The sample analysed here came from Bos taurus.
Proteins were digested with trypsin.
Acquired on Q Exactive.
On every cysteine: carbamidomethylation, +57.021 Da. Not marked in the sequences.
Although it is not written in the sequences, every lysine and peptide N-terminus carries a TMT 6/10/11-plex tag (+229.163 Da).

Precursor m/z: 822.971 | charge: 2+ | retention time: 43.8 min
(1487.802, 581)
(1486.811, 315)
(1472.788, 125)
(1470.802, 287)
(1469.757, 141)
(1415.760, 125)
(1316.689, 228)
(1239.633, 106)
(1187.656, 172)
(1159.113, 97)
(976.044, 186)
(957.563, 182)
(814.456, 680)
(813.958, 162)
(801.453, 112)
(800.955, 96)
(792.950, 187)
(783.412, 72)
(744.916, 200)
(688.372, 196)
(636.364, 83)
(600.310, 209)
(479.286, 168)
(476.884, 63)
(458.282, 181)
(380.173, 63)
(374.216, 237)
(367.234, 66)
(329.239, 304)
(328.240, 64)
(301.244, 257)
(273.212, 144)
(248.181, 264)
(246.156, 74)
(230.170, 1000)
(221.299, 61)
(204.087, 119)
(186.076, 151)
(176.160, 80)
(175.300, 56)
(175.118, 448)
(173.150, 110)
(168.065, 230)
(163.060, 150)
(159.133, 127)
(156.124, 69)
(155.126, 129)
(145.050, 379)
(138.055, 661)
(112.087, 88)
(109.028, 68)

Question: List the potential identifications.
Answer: {"VETEKPEQAR": "near certain"}

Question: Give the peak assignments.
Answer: imm(R-17) 112.087, y1 175.118, whole tag 230.170, y2 246.156, a1 301.244, b1 329.239, y3 374.216, b2 458.282, y6^2 479.286, y5 600.310, b7^2 636.364, b4 688.372, parent-18^2 813.958, parent-17^2 814.456, y6 957.563, y8 1187.656, y9 1316.689, b9 1470.802

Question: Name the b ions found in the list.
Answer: b1, b2, b4, b7 and b9.

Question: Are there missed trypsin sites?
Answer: None.

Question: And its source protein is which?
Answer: Protein HP-20 homolog (Q2KIT0), residues 172 to 181.